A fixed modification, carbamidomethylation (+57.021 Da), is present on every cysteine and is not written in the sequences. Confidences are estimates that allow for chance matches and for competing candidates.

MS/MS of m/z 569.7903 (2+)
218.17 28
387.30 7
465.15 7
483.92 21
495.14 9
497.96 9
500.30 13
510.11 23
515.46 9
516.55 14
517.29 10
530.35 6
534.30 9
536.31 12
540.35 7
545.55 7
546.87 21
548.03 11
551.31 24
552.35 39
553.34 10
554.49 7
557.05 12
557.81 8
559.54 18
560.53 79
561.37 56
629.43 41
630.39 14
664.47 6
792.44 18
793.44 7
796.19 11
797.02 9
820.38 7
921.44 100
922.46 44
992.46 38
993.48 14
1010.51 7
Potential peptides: {"RLTEEYEAK": "firm, 99%"}
Modifications: none; Elemental formula: C49H79N13O18; Calculated mass: 1137.5666 Da; Error: -0.5 ppm; Bonds covered: 5 of 8; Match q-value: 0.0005; Taxon: Magallana gigas; Order not fixed by the main ion series: R1-E4
Peak assignments:
218.17 → y2
500.30 → b4
629.43 → b5
792.44 → b6
921.44 → b7
992.46 → b8
560.53 → precursor-H2O 2+
630.39 → b5 13C
793.44 → b6 13C
922.46 → b7 13C
993.48 → b8 13C

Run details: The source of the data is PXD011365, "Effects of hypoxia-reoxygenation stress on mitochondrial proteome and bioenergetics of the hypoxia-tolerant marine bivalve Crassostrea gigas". The sample comes from Magallana gigas. Digestion of the proteins employed trypsin. The fragment scans are low resolution (about ±0.5 m/z).